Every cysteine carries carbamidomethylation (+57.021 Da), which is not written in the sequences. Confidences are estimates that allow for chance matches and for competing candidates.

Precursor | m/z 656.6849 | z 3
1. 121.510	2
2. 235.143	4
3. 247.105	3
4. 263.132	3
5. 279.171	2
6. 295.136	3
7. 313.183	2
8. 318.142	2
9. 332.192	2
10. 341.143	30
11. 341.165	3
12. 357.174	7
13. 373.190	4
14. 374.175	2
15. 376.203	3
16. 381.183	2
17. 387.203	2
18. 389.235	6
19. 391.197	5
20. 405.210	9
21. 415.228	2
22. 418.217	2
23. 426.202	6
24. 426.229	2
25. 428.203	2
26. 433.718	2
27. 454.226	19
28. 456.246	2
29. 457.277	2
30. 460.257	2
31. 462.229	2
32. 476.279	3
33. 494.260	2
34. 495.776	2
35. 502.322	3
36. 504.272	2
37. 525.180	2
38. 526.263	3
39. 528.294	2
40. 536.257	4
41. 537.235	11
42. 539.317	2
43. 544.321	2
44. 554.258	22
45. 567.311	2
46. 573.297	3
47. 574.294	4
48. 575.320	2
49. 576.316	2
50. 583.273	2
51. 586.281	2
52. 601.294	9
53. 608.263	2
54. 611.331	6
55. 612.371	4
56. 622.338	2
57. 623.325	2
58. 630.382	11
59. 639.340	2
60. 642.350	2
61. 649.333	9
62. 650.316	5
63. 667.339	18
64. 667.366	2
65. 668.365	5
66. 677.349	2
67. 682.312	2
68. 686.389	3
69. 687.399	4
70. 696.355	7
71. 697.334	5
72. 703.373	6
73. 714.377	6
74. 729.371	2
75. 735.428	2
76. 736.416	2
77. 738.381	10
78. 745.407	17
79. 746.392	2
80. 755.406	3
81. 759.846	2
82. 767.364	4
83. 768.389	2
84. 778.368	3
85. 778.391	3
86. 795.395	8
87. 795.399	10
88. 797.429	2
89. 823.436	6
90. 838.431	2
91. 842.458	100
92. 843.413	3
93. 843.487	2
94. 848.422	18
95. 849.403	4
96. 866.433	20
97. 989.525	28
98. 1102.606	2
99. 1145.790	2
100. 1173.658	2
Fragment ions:
mz,ion
313.183,internal LQA
341.143,internal PDQ
357.174,internal DQL
373.190,b3-H2O
374.175,b3-NH3
389.235,y3
391.197,b3
405.210,internal YLQ
426.202,internal YVY
454.226,internal PDQL
460.257,internal QALF
502.322,y4
526.263,a4
537.235,b4-NH3
554.258,b4
567.311,internal PDQLL
612.371,y5-H2O
630.382,y5
642.350,y11-H2O^2+
649.333,b5-H2O
650.316,b5-NH3
667.339,b5
696.355,internal PDQLLE
745.407,y6
778.368,b6-NH3
795.399,b6
842.458,y7
848.422,b7-H2O
849.403,b7-NH3
866.433,b7
989.525,y8
1102.606,y9
1173.658,y10
Suggested sequence: QYVYLQALFPDQLLEK
ID confidence: secure
PTMs: none; Theoretical neutral mass: 1967.0404 Da; Mass error: -3.8 ppm; Matched intensity: 67%; Protein: Complement C3-like (LOC116042833, A0A8C9X1I5); Precursor neutral mass: 1967.033 Da

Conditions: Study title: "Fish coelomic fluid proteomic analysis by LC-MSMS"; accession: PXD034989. Protease for the digest: trypsin. Run on timsTOF Pro.